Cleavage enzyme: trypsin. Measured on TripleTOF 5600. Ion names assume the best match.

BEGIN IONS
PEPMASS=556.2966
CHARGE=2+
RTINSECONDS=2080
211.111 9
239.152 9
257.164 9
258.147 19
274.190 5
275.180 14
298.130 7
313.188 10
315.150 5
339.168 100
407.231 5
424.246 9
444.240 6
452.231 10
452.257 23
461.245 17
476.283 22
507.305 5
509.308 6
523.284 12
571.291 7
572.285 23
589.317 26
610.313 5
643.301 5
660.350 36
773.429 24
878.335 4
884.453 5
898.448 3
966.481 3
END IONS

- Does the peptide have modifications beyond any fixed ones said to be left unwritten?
  Yes, it bears cyclisation to pyroglutamate on the N-terminus.

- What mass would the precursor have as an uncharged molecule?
  1110.579 Da. Working: subtract the proton mass 1.00728 from the m/z, then multiply by 2.

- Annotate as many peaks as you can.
  - 211.111: b2
- 257.164: y2-H2O
- 258.147: y2-NH3
- 313.188: int QLA
- 339.168: b3
- 452.257: b4
- 461.245: y3
- 523.284: b5
- 572.285: y4-NH3
- 589.317: y4
- 660.350: y5
- 773.429: y6
- 884.453: y7-NH3

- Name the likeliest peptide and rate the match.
  #1 (-17.03)-QVQLAQWQK - 0.99